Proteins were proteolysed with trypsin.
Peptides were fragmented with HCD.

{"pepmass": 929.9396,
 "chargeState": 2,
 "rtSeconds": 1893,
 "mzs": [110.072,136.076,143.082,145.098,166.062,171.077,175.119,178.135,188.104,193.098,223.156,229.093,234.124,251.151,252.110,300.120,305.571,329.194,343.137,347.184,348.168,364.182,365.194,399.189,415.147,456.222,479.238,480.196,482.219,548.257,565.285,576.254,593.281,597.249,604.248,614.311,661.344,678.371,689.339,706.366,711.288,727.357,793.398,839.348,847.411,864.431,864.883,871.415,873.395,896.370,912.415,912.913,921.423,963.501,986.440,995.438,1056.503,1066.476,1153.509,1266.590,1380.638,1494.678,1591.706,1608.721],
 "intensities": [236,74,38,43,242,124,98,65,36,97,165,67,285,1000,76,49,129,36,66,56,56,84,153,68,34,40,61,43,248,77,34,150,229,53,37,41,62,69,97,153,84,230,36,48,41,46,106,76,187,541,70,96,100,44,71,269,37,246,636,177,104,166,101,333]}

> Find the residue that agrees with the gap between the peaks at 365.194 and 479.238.
Observed 114.044, residue mass 114.043, matched to asparagine (N).

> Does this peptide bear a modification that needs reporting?
Yes, report carbamidomethylation on C15.

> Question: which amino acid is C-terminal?
The residue is arginine (R).

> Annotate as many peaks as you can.
| m/z | ion |
|---|---|
| 110.072 | H immonium |
| 175.119 | y1 |
| 223.156 | a2 |
| 229.093 | internal NN |
| 251.151 | b2 |
| 252.110 | internal HN |
| 343.137 | internal NNN |
| 347.184 | b3-H2O |
| 348.168 | b3-NH3 |
| 365.194 | b3 |
| 456.222 | internal NNNI |
| 479.238 | b4 |
| 480.196 | internal HNNN |
| 482.219 | y3 |
| 565.285 | a5 |
| 576.254 | b5-NH3 |
| 593.281 | b5 |
| 597.249 | y4 |
| 678.371 | a6 |
| 706.366 | b6 |
| 711.288 | y5 |
| 793.398 | b7 |
| 839.348 | y6 |
| 847.411 | b8-NH3 |
| 864.431 | b8 |
| 864.883 | y15-NH3++ |
| 873.395 | y15++ |
| 896.370 | y7 |
| 921.423 | precursor-NH3++ |
| 963.501 | b9 |
| 995.438 | y8 |
| 1066.476 | y9 |
| 1153.509 | y10 |
| 1266.590 | y11 |
| 1380.638 | y12 |
| 1494.678 | y13 |
| 1591.706 | y14-NH3 |
| 1608.721 | y14 |

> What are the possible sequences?
LHNNNISAVGQNDFC(cam)R
Match probability: 90%

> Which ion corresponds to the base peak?
Peak m/z 251.151 -> b2: the first 2 residues (LH), charge 1+.